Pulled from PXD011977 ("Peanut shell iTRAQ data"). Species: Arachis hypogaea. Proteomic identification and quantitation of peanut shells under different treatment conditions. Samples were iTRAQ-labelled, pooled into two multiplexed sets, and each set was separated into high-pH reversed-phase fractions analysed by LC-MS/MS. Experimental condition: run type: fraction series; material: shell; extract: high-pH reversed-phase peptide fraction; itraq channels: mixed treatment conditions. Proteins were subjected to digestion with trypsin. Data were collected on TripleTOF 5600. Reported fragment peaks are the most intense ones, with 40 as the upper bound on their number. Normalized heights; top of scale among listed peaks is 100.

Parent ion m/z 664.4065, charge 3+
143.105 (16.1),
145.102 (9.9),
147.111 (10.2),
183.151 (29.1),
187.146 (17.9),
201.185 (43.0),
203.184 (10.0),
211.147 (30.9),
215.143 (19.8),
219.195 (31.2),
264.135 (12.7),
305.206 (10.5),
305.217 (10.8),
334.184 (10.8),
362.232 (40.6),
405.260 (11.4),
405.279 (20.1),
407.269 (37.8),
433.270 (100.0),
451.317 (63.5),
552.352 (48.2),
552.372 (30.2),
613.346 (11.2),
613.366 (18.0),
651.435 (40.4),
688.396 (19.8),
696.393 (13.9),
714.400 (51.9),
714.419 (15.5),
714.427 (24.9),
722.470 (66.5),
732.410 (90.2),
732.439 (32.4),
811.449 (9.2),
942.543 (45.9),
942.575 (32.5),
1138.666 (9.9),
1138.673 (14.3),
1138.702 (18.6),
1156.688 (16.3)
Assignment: [iTRAQ8plex]-GAPTTPLITIAVTK[iTRAQ8plex] (confidence 0.99)
Mods: an iTRAQ 8-plex tag on the N-terminus and an iTRAQ 8-plex tag on K14
Formula: C77[13C]14H159N21[15N]2O25
Monoisotopic mass: 1990.2288 Da
Precursor mass error: -15.6 ppm
Share of listed intensity explained: 53%
Cleavages seen: 9 of 13
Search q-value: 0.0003
Neutral mass: 1990.198 Da
Residues the ladder does not order: P3-T5, P6-L7, I8-T9
Ion assignments:
433.27: b2
732.41: b5
722.47: y4
451.32: y1
714.40: b5-H2O
942.54: b7
362.23: b1
651.44: y3
552.37: y2
405.28: a2
613.37: b4-H2O
1156.69: b9
1138.67: b9-H2O
811.45: b6-H2O